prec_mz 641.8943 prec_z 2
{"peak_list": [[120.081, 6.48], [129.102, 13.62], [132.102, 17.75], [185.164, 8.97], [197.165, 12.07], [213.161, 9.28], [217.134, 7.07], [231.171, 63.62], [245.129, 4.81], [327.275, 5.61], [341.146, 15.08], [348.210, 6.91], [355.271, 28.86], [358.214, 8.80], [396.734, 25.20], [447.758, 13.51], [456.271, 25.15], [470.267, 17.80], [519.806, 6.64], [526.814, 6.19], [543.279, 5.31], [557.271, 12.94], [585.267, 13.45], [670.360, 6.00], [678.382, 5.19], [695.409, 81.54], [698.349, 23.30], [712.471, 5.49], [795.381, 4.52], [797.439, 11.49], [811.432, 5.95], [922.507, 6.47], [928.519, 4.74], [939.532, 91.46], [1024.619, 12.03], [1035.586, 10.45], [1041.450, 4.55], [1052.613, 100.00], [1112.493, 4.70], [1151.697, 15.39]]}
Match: KILPENPFIVL
Estimated confidence: secure, 99%
Modified residues: none; Chemical formula: C63H103N13O15; Theoretical neutral mass: 1281.7697 Da; Mass error: +3.4 ppm; Explained intensity: 81%; Measured neutral mass: 1281.774 Da; Cleavage: one end was not made by the enzyme; Order not shown by the fragments: K1-L3, P4-N6
Interpreted peaks:
132.102: y1 +L
231.171: y2 +V
928.519: y8
355.271: b3 +KIL
695.409: b6 +PEN
348.210: b6²⁺
396.734: b7²⁺ +P
939.532: b8 +F
470.267: b8²⁺
1052.613: b9 +I
526.814: b9²⁺
1151.697: b10 +V
213.161: y2-H2O
678.382: b6-NH3
922.507: b8-NH3
1035.586: b9-NH3
327.275: a3
1024.619: a9
217.134: int. PF-CO
245.129: int. PF
341.146: int. PEN
358.214: int. PFI
585.267: int. PENPF
698.349: int. PENPFI
120.081: F immonium

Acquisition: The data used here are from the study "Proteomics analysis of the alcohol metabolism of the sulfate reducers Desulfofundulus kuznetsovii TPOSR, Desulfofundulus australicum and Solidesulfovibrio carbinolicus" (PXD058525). Experimental condition: organism: Desulfofundulus kuznetsovii; strain: TPOSR; material: cells; genotype: wild type; treatment: electron donor: butanol; dose: 5 mM; medium: sulfate basal medium with cobalt and vitamin B12; time: mid-exponential phase; setting: 55 °C. For digestion, trypsin was used. Acquisition details: instrument Orbitrap Exploris 480, fragmentation HCD.